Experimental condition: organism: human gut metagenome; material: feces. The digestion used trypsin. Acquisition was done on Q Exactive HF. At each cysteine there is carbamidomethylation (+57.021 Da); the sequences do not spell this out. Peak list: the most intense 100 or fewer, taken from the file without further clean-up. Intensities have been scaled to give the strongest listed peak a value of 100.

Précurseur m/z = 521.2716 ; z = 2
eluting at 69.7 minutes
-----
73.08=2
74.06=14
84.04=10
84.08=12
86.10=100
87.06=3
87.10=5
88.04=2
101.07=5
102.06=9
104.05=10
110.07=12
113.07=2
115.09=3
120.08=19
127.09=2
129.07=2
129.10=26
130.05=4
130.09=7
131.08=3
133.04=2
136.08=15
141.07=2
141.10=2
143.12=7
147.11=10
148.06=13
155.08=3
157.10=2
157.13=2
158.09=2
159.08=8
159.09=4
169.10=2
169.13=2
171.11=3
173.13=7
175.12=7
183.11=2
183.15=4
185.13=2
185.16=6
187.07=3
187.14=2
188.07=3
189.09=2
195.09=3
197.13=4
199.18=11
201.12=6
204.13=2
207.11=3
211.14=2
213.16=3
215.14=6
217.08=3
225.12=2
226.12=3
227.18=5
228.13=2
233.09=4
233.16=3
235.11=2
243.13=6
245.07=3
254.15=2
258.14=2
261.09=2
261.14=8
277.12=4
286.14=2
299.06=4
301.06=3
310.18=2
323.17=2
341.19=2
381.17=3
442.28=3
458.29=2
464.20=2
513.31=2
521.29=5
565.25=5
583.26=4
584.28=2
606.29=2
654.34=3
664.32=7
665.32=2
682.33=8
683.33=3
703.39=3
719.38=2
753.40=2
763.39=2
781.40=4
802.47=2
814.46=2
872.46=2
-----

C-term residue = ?
Glutamate, E.

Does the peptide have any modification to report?
No, nothing to report.

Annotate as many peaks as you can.
74.06 immonium T; 84.04 immonium E-H2O; 86.10 immonium L/I; 87.10 immonium L/I iso1; 102.06 immonium E; 110.07 immonium H; 130.05 y1-H2O; 148.06 y1; 159.09 immonium W; 195.09 b2; 243.13 y2-H2O; 261.14 y2; 381.17 b3; 464.20 b4-H2O; 565.25 b5-H2O; 583.26 b5; 654.34 a6; 664.32 b6-H2O; 665.32 b6-H2O iso1; 682.33 b6; 683.33 b6 iso1; 753.40 a7; 763.39 b7-H2O; 781.40 b7

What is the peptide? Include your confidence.
HGWTTVVIE (prob. 0.99)

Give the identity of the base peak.
That peak, m/z 86.10, is immonium L/I: the immonium ion of leucine or isoleucine.

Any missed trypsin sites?
No.

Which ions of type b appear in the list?
b2, b3, b5, b6 and b7.

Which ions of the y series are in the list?
y1 and y2.